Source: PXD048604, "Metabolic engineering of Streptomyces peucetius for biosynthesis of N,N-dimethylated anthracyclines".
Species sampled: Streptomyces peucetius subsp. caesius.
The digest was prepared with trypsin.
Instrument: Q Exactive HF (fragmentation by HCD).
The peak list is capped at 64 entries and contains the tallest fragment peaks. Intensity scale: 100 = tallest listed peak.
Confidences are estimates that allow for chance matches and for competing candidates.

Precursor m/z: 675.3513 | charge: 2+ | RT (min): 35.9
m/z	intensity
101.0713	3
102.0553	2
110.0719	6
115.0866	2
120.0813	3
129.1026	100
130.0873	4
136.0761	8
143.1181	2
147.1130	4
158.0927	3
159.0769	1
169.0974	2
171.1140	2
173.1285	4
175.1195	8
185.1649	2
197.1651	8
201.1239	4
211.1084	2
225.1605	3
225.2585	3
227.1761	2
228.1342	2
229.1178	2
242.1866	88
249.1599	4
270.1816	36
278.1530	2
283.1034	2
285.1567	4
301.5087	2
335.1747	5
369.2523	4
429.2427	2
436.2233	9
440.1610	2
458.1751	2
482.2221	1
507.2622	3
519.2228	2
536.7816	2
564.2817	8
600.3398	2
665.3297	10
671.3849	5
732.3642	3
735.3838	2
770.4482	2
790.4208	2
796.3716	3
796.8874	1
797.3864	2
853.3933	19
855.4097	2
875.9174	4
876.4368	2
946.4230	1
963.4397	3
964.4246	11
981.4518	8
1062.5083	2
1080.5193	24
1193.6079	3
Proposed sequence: [+57.0215]-VIVQGMTGATGMK - 0.80
Observed mass: 1348.688 Da
Ions assigned:
* 129.1026 = a1
* 242.1866 = a2
* 270.1816 = b2
* 1080.5193 = y11
* 853.3933 = y9
* 964.4246 = y10-NH3
* 665.3297 = y7
* 436.2233 = y4
* 981.4518 = y10
* 564.2817 = y6
* 335.1747 = y3
* 369.2523 = b3
* 147.1130 = y1
* 130.0873 = y1-NH3
* 285.1567 = int. VQG
* 796.3716 = y8
* 963.4397 = y10-H2O
* 1193.6079 = y12
* 507.2622 = y5
* 101.0713 = imm(Q)
* 228.1342 = int. VQ
* 1062.5083 = y11-H2O
* 278.1530 = y2
* 482.2221 = y10-H2O(2+)
* 159.0769 = int. TG